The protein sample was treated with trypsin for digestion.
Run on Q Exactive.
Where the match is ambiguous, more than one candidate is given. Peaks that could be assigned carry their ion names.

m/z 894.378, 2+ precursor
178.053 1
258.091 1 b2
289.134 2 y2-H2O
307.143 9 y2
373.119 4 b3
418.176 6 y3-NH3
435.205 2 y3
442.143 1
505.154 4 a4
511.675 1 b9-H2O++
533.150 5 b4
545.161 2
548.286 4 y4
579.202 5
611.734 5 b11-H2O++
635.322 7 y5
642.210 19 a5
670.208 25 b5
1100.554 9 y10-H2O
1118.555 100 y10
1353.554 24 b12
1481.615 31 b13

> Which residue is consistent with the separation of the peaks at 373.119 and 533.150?
The peaks are 160.031 apart, matching cysteine (C) with carbamidomethylation with residue mass 160.031.

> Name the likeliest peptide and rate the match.
PC(+57.02)DC(+57.02)HPEGSLSLQC(+57.02)K - high

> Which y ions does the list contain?
y2, y3, y4, y5 and y10.

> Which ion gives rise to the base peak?
At m/z 1118.555 the ion is y10, which denotes the last 10 residues (PEGSLSLQCK), charge 1+.

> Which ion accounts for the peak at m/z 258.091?
The ion b2 accounts for m/z 258.091: the first 2 residues (PC), charge 1+.

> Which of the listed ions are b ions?
b2, b3, b4, b5, b12 and b13.